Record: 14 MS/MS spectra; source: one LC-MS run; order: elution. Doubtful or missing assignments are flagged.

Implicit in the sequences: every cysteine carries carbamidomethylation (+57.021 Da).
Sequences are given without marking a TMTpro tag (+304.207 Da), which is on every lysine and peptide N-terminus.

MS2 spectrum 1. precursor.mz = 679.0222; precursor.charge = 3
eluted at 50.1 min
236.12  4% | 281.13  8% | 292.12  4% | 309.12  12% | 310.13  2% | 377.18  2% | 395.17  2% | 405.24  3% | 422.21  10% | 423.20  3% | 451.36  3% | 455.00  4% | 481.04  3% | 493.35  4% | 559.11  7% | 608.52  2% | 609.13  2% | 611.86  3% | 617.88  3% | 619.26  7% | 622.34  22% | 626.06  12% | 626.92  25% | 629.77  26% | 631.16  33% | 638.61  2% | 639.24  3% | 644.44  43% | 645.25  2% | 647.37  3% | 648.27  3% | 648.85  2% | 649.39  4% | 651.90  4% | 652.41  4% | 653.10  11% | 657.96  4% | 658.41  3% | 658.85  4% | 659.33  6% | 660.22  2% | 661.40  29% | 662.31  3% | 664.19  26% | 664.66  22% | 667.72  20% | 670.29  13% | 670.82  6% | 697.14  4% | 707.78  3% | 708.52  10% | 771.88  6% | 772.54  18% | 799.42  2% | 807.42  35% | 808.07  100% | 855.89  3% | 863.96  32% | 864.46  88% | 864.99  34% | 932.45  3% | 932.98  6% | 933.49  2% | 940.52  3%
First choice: no confident match
Precursor neutral mass: 2034.045 Da

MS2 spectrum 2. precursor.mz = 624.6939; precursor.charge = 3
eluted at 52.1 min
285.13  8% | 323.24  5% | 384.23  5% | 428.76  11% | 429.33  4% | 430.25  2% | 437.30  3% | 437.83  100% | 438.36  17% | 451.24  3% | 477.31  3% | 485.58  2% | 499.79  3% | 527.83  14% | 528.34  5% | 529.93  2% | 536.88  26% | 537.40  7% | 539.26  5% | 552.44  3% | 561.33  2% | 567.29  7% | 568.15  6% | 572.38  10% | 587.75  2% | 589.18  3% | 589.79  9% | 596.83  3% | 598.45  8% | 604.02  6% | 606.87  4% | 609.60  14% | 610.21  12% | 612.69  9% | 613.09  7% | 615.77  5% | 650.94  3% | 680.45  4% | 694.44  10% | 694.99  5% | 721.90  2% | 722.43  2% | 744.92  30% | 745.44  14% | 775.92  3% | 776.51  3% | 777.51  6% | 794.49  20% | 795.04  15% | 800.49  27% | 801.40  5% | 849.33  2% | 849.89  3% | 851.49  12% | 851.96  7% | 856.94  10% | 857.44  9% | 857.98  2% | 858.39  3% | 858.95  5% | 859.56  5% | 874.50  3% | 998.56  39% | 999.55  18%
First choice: TAPPEPTPPAGTK
Chance of being right: 90%
Runners-up: none
Modified residues: only the fixed ones
Precursor mass error: -2.7 ppm
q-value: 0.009
Precursor neutral mass: 1871.060 Da
Order taken from the database: T1-A2, P3-E5, P6-T7
Ion assignments: 428.76 [y6-H2O 2+] | 437.83 [y6 2+] | 451.24 [y1] | 477.31 [b2] | 527.83 [y8-H2O 2+] | 536.88 [y8 2+] | 552.44 [y2] | 609.60 [y3] | 680.45 [y4] | 777.51 [y5] | 800.49 [b5] | 801.40 [b5 M+1] | 857.44 [y6-NH3] | 874.50 [y6] | 998.56 [b7] | 999.55 [b7 M+1]

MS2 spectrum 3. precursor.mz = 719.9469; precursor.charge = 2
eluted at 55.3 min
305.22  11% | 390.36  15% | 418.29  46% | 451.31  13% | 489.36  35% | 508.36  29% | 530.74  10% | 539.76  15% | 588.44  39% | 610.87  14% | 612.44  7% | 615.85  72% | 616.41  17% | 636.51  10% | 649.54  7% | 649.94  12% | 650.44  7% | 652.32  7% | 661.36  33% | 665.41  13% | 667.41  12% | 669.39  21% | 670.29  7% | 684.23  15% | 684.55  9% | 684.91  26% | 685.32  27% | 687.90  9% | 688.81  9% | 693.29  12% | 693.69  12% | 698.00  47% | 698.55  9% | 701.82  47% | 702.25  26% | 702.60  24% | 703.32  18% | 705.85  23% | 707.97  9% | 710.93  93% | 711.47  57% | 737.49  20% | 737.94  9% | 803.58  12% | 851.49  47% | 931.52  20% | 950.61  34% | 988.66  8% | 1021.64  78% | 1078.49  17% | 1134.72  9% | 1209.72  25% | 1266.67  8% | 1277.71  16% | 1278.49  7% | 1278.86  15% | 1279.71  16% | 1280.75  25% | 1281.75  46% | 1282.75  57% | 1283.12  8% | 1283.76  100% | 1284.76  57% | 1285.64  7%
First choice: unknown
Precursor neutral mass: 1437.879 Da

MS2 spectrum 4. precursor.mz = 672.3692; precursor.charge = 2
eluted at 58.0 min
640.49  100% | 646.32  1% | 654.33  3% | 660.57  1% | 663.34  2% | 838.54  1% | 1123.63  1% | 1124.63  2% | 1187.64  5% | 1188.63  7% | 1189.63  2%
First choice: GEIYVM[+15.9949]GVR
Chance of being right: 55%
Runners-up: none
Precursor neutral mass: 1342.724 Da
Ion assignments: 663.34 [precursor-H2O 2+]

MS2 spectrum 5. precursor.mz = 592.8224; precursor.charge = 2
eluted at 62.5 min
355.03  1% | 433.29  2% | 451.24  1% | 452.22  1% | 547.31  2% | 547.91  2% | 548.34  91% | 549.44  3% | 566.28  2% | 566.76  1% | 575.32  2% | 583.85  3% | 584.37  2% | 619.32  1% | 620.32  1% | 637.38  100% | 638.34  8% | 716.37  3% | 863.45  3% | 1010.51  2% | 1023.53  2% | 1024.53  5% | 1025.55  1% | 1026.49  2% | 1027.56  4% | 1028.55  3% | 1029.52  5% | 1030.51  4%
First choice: QDPAFFR
Chance of being right: 90%
Runners-up: none
Modified residues: only the fixed ones
Precursor mass error: -0.7 ppm
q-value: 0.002
Precursor neutral mass: 1183.630 Da
Order taken from the database: P3-A4
Ion assignments: 433.29 [b1] | 548.34 [b2] | 549.44 [b2 M+1] | 583.85 [precursor-H2O 2+] | 637.38 [y5] | 638.34 [y5 M+1] | 716.37 [b4] | 863.45 [b5] | 1010.51 [b6]

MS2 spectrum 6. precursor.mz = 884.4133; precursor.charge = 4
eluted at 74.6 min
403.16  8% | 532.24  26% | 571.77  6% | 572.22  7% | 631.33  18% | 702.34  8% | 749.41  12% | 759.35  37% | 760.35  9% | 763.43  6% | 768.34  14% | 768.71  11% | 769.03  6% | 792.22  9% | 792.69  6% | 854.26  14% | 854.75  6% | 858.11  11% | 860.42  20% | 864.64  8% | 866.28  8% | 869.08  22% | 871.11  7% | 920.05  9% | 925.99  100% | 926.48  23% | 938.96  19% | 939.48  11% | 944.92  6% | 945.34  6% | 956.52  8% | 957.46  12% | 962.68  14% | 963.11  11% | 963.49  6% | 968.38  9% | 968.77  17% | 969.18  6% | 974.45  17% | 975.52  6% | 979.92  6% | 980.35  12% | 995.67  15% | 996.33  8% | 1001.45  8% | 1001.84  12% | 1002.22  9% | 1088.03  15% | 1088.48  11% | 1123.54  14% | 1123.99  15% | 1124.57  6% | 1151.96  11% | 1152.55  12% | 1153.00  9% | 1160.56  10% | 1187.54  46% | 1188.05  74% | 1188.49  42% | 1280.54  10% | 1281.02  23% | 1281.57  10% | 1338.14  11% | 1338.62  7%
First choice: none found
Precursor neutral mass: 3533.624 Da

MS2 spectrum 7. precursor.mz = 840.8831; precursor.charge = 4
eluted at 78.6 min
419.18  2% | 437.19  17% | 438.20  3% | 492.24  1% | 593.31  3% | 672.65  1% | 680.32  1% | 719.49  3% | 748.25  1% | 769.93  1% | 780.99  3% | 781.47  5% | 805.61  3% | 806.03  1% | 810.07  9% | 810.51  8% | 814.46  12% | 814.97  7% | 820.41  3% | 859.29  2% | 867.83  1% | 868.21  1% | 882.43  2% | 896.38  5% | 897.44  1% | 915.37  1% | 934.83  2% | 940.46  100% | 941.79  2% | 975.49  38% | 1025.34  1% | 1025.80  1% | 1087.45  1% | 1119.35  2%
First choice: no peptide assigned
Precursor neutral mass: 3359.503 Da

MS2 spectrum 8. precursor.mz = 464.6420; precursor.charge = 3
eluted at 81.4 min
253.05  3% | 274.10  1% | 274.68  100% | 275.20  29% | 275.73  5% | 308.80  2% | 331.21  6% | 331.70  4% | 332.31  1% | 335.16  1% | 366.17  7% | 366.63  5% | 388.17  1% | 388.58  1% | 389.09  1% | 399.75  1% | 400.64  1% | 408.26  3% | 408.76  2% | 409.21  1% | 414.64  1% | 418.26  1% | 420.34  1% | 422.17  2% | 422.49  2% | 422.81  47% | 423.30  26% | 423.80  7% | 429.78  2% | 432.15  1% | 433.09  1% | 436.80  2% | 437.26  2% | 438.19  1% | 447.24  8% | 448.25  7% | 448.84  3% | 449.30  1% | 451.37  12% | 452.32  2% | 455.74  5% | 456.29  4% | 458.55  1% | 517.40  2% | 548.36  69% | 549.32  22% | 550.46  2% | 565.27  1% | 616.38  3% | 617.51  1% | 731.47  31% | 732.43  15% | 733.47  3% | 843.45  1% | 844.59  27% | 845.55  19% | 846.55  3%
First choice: LVVIDPK
Chance of being right: 75%
Runners-up: LVVDIPK 15%
These differ by one swap of neighbours.
Precursor neutral mass: 1390.904 Da
Ion assignments (top candidate): 274.68 [y2 2+] | 422.81 [b5 2+] | 451.37 [y1] | 452.32 [y1 M+1] | 517.40 [b2] | 548.36 [y2] | 549.32 [y2 M+1] | 616.38 [b3] | 617.51 [b3 M+1] | 844.59 [b5] | 845.55 [b5 M+1]

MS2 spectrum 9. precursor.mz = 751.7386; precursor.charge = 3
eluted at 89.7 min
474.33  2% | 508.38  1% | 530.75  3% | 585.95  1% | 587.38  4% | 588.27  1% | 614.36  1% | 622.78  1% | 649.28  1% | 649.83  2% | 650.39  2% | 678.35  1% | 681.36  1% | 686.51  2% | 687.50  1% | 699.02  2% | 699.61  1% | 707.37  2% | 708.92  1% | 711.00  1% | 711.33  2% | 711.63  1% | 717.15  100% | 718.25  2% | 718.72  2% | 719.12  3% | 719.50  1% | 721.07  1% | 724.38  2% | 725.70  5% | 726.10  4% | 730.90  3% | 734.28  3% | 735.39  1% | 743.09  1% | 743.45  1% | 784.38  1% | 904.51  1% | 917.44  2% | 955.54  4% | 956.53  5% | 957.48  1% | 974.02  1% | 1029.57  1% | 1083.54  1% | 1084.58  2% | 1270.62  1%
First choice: none found
Precursor neutral mass: 2252.194 Da

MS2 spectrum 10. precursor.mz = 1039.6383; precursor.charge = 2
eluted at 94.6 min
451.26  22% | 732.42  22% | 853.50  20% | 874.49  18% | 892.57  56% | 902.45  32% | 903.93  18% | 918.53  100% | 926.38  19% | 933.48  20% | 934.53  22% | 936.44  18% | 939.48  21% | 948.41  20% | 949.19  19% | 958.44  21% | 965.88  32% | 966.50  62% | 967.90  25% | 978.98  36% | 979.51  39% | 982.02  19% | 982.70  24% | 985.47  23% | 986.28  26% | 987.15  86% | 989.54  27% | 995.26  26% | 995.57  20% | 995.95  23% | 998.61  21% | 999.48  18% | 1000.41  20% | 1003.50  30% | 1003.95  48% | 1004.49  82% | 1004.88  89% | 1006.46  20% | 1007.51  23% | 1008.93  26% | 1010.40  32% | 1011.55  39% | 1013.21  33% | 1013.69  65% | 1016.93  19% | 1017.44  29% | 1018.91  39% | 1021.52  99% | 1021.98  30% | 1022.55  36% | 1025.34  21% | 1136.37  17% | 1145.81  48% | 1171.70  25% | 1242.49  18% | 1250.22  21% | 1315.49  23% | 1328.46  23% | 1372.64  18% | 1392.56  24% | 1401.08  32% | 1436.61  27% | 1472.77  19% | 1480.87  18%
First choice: unassigned
Precursor neutral mass: 2077.262 Da

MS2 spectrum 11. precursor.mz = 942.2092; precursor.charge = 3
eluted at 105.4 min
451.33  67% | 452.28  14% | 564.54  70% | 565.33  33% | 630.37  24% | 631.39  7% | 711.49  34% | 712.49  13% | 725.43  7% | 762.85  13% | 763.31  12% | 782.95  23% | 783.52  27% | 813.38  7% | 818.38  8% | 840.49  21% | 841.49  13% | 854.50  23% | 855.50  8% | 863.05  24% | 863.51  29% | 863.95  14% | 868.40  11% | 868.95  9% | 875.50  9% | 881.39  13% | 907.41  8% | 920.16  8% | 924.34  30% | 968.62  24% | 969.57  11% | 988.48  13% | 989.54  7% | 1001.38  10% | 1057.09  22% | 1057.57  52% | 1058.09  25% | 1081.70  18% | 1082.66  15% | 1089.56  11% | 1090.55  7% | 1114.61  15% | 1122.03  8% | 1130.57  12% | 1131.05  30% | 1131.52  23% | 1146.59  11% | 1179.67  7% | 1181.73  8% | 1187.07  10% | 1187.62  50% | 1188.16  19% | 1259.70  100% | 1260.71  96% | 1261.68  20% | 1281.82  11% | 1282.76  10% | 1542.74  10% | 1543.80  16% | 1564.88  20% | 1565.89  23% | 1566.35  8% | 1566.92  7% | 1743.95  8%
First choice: none found
Precursor neutral mass: 2823.606 Da

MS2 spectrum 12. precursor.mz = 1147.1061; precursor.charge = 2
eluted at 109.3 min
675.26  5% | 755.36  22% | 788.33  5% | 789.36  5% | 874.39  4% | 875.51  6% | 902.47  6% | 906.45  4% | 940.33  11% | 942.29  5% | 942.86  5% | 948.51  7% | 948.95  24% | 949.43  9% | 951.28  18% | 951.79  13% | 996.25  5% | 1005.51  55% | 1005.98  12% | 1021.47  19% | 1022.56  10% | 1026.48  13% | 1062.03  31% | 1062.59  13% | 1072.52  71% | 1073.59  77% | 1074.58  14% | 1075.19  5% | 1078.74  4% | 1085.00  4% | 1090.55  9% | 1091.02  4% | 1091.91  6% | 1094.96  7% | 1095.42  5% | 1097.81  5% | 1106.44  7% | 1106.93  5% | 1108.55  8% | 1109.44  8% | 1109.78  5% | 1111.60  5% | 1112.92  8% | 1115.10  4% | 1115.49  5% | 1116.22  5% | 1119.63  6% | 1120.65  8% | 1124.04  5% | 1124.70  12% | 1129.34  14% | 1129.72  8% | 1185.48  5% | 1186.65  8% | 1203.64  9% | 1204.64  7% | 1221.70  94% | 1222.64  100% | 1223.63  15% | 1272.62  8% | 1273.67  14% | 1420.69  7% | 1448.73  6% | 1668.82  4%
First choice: unidentified
Precursor neutral mass: 2292.198 Da

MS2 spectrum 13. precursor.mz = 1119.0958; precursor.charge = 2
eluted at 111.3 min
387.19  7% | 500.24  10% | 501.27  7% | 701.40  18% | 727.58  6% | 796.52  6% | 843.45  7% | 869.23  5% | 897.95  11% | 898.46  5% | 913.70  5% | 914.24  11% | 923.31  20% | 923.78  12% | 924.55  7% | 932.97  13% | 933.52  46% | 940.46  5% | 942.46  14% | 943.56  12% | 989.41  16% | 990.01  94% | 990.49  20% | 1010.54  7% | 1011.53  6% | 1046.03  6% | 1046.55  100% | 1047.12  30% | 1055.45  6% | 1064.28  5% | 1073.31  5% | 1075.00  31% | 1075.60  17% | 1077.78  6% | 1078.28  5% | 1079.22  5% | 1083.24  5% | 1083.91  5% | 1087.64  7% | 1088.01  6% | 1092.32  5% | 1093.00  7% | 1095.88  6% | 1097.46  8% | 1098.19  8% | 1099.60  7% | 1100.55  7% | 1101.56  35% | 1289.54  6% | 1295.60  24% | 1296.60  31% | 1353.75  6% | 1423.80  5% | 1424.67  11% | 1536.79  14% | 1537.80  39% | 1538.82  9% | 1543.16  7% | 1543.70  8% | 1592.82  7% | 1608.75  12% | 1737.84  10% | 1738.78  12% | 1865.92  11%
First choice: none found
Precursor neutral mass: 2236.177 Da

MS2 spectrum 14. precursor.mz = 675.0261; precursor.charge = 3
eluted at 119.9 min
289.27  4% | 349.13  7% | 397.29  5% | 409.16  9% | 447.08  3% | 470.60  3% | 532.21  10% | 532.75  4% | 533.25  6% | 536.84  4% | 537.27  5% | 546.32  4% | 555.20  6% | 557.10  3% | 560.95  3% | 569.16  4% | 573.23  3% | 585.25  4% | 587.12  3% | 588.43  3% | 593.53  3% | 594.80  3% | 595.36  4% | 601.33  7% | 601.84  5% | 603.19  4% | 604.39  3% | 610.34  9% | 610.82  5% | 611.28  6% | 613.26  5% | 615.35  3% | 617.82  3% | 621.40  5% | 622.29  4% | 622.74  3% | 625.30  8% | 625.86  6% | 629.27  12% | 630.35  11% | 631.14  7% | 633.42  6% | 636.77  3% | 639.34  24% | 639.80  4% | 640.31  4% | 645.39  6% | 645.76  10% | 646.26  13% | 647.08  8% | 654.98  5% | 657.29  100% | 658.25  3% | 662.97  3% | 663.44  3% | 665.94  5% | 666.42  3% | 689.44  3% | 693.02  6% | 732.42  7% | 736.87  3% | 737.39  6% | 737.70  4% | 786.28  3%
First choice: unidentified
Precursor neutral mass: 2022.056 Da

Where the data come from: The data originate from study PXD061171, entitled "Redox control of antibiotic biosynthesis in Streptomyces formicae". The sample was obtained from Streptomyces formicae. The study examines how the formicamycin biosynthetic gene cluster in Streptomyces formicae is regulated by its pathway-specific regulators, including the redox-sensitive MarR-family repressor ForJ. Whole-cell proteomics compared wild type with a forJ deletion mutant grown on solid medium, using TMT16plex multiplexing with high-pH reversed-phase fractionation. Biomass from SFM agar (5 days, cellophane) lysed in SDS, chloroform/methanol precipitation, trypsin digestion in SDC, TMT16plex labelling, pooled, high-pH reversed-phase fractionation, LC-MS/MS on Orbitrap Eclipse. The sample: material: whole-cell biomass; medium: SFM agar; time: 5 days growth. Enzymatic digestion was performed using trypsin. The peptide ions were fragmented by CID; the mass spectrometer was Orbitrap Eclipse. Fragments were measured at unit resolution, so match them within 0.5 m/z.